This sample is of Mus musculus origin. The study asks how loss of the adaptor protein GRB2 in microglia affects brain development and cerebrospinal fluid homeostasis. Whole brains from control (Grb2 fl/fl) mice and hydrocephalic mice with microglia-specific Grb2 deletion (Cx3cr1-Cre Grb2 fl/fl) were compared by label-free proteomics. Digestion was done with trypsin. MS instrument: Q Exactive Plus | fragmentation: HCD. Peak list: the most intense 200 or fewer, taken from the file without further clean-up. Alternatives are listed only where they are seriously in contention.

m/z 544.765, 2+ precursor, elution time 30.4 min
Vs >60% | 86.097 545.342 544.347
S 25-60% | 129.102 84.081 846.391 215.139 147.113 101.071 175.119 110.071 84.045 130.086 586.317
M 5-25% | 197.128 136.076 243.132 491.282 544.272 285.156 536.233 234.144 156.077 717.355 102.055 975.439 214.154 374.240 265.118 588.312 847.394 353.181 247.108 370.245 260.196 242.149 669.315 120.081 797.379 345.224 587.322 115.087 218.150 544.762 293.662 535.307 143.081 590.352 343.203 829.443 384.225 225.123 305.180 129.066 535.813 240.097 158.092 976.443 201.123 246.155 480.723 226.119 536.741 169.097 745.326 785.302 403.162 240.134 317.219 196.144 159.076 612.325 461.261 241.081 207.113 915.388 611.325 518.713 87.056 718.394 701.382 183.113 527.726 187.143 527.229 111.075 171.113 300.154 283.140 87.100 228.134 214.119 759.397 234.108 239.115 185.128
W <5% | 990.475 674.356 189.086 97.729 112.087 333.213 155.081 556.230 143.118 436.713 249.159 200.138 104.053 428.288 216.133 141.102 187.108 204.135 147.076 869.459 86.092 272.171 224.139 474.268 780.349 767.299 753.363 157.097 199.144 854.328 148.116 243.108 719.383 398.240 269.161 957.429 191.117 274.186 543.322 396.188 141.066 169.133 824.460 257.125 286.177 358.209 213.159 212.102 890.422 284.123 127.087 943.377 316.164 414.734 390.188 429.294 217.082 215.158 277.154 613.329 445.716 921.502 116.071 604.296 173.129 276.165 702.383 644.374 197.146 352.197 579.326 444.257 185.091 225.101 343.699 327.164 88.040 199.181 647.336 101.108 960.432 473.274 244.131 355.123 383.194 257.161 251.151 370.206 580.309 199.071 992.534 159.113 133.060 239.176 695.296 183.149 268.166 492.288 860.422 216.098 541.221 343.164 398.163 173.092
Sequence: LEEENEGLR
ID confidence: 99%
Mods: none | Chemical formula: C44H73N13O19 | Monoisotopic mass: 1087.5146 Da | Backbone bonds with an ion: 7 of 8 | Protein match: Microtubule cross-linking factor 2 (Mtcl2, E1U8D0) | Taxon: Mus musculus | Measured neutral mass: 1087.515 Da | Residues the ladder does not order: G7-L8
Peak identities: 175.119 y1, 345.224 y3, 474.268 y4, 588.312 y5, 717.355 y6, 846.391 y7, 975.439 y8, 243.132 b2, 158.092 y1-NH3, 957.429 y8-H2O, 225.123 b2-H2O, 215.139 a2, 544.762 p++, 300.154 internal EGL, 84.045 Imm-E-H2O, 86.097 Imm-L/I, 87.056 Imm-N, 102.055 Imm-E, 112.087 Imm-R-NH3, 87.100 Imm-L/I isotope, 847.394 y7 isotope, 976.443 y8 isotope
Probable co-eluting peptide: QLQQVGTVSK [z=2] - 147.113 y1, 234.144 y2, 242.149 b2, 333.213 y3, 370.206 b3, 491.282 y5, 590.352 y6